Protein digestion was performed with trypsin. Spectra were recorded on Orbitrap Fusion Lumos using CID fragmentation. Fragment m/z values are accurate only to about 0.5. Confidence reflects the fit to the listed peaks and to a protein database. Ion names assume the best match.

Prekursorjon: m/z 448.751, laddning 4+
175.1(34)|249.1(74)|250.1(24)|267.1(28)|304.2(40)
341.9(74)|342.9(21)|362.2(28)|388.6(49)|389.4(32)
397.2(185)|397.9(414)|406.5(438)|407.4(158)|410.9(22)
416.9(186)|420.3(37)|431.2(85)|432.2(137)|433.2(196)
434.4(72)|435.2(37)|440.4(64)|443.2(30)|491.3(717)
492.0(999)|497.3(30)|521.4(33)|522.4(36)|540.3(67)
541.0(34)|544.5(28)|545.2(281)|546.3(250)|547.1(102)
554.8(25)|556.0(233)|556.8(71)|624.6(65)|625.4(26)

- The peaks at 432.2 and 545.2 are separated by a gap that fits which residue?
  A difference of 113.0 is observed; it matches leucine or isoleucine (L/I), residue mass 113.1.

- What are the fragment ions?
  491.3  b3(2+)
406.5  y6(2+)
545.2  y4
556.0  b4(2+)
416.9  b5(3+)
397.2  y6-H2O(2+)
432.2  y3
341.9  y5(2+)
624.6  b5(2+)
304.2  y2
175.1  y1

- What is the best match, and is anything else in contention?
  [TMTpro]-EK[TMTpro]DEHLQER, probability 98%

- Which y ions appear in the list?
  y1, y2, y3, y4, y5 and y6.

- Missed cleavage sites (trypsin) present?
  1 missed: after K2.

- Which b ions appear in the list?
  b3, b4 and b5.